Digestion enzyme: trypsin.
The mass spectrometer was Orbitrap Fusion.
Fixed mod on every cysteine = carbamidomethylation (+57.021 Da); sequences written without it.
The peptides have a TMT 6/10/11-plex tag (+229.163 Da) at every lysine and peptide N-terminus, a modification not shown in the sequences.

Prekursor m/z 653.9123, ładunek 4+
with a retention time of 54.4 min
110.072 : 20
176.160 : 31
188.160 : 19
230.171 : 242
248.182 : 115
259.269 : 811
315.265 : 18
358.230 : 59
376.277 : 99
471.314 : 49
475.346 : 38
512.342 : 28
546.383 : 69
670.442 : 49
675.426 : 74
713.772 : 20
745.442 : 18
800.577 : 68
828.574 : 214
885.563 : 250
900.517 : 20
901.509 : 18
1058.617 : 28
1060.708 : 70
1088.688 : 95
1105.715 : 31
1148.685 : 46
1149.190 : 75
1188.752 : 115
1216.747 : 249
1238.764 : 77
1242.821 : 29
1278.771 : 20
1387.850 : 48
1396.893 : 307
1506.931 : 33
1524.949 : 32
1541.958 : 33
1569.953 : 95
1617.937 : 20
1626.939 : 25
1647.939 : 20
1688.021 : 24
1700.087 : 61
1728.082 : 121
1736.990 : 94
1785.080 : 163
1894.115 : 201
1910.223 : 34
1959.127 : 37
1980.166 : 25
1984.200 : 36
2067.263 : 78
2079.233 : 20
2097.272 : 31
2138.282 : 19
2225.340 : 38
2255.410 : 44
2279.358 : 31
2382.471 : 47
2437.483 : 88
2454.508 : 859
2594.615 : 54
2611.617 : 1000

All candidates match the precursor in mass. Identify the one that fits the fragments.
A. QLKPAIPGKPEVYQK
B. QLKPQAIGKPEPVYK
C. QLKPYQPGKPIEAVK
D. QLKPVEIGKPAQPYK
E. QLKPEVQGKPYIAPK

C, which is QLKPYQPGKPIEAVK. Matched b and y ions per candidate: 8 for A, 7 for B, 19 for C, 7 for D and 7 for E.

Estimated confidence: near certain
Labelled peaks: 376.277 -> y1 +K; 475.346 -> y2 +V; 546.383 -> y3 +A; 675.426 -> y4 +E; 885.563 -> y6 +PI; 1242.821 -> y7 +K; 1396.893 -> y9 +PG; 1524.949 -> y10 +Q; 1688.021 -> y11 +Y; 1785.080 -> y12 +P; 2255.410 -> y14 +LK; 358.230 -> b1 +Q; 471.314 -> b2 +L; 828.574 -> b3 +K; 1088.688 -> b5 +PY; 1216.747 -> b6 +Q; 1728.082 -> b9 +PGK; 2067.263 -> b12 +PIE; 2138.282 -> b13 +A; 800.577 -> a3; 1188.752 -> a6; 1700.087 -> a9; 512.342 -> internal-PGK; 900.517 -> internal-PYQPGK; 230.171 -> whole tag